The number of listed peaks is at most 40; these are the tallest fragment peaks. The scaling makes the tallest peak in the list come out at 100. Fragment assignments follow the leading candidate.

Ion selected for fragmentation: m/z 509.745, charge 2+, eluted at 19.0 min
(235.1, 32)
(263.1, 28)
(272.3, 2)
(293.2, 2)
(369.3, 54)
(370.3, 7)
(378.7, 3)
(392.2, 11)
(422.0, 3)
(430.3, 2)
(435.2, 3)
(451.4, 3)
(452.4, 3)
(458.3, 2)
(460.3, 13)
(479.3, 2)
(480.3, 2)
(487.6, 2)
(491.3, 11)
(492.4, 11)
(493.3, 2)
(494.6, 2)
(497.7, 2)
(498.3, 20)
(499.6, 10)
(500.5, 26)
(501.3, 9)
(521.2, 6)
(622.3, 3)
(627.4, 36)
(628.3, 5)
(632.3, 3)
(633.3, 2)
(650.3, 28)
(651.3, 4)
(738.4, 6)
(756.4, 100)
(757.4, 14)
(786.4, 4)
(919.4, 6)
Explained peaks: 272.3 y2; 369.3 y3; 498.3 y4; 627.4 y5; 756.4 y6; 378.7 y6(2+); 919.4 y7; 460.3 y7(2+); 263.1 b2; 392.2 b3; 521.2 b4; 650.3 b5; 480.3 y4-H2O; 738.4 y6-H2O; 632.3 b5-H2O; 235.1 a2; 622.3 a5; 370.3 y3 iso1; 628.3 y5 iso1; 651.3 b5 iso1; 757.4 y6 iso1
ID: VYEEEPPR (confident)
Backbone bonds with an ion: 6 of 7
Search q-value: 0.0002
Observed mass: 1017.475 Da
Order not shown by the fragments: P7-R8

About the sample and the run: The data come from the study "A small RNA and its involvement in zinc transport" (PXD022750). The sample was obtained from Haloferax volcanii. Sample details: strain: H66; genotype: wild type; material: cells; extract: cytosolic fraction; medium: Hv-Ca medium with uracil; time: exponential phase (OD650 0.6-0.74). For digestion, trypsin was used. Run on LTQ Orbitrap Velos, fragmented with CID. Fragment masses are of low resolution, good to about 0.5 m/z.